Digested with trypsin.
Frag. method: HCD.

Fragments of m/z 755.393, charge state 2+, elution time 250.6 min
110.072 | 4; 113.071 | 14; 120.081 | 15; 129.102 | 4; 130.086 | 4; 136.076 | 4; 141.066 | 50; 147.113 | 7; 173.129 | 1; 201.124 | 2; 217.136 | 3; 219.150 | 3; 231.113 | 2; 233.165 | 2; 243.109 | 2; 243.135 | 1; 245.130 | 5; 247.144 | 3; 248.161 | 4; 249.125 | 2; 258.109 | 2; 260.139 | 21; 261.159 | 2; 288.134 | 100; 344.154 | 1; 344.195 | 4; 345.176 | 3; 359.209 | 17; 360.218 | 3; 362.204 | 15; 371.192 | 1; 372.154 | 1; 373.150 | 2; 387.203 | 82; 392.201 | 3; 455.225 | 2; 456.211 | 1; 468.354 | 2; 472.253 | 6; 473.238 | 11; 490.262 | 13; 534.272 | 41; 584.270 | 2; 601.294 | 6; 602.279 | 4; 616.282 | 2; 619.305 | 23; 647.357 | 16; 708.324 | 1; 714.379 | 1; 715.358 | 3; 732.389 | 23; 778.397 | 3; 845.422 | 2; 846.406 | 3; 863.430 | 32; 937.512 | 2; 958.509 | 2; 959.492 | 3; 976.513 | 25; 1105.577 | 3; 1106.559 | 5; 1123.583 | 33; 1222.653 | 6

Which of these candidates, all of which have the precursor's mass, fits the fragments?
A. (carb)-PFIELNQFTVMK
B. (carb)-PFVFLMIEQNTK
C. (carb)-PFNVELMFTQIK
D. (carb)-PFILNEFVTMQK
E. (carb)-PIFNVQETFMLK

Choice B, (carb)-PFVFLMIEQNTK. b and y ions matched in the spectrum: 4 for A, 16 for B, 4 for C, 4 for D and 2 for E.

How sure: firm
Peak identities:
147.113: y1
248.161: y2
362.204: y3
490.262: y4
619.305: y5
732.389: y6
863.430: y7
976.513: y8
1123.583: y9
1222.653: y10
141.066: b1
288.134: b2
387.203: b3
534.272: b4
647.357: b5
778.397: b6
129.102: y1-H2O
130.086: y1-NH3
344.195: y3-H2O
345.176: y3-NH3
472.253: y4-H2O
473.238: y4-NH3
601.294: y5-H2O
602.279: y5-NH3
714.379: y6-H2O
715.358: y6-NH3
845.422: y7-H2O
846.406: y7-NH3
958.509: y8-H2O
959.492: y8-NH3
1105.577: y9-H2O
1106.559: y9-NH3
113.071: a1
260.139: a2
359.209: a3
217.136: LM-CO internal
219.150: FV-CO internal
233.165: FL-CO internal
243.109: QN internal
243.135: IE internal
245.130: LM internal
247.144: FV internal
258.109: EQ internal
261.159: FL internal
344.154: QNT internal
371.192: IEQ internal
372.154: EQN internal
392.201: FLM internal
120.081: imm(F)